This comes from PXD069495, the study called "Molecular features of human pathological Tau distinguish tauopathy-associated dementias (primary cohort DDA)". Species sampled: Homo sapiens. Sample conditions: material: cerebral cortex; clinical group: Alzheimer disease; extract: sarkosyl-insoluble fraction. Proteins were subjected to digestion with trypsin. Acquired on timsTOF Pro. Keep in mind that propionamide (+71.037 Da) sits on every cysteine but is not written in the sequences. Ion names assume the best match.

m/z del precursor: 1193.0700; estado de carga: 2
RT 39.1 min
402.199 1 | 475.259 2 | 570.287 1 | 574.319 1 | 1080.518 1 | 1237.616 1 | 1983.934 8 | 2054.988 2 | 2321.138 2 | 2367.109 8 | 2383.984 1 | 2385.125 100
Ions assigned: 402.20 b(4), 475.26 y(4), 570.29 b(6), 574.32 y(5), 1237.62 y(12), 1983.93 y(20), 2054.99 y(21), 2385.13 precursor
Matches:
1. QTTAPATM[+15.9949]STAASGTTM[+15.9949]GLVEQAK: 90%
Modified residues: oxidation on M8 and oxidation on M17; Formula: C96H165N27O39S2; Error: +2.3 ppm; Explained intensity: 90%; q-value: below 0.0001; Organism: Homo sapiens; Stretches of unproven order: Q1-T3, P5-A6, T7-A12, S13-L19, E21-K24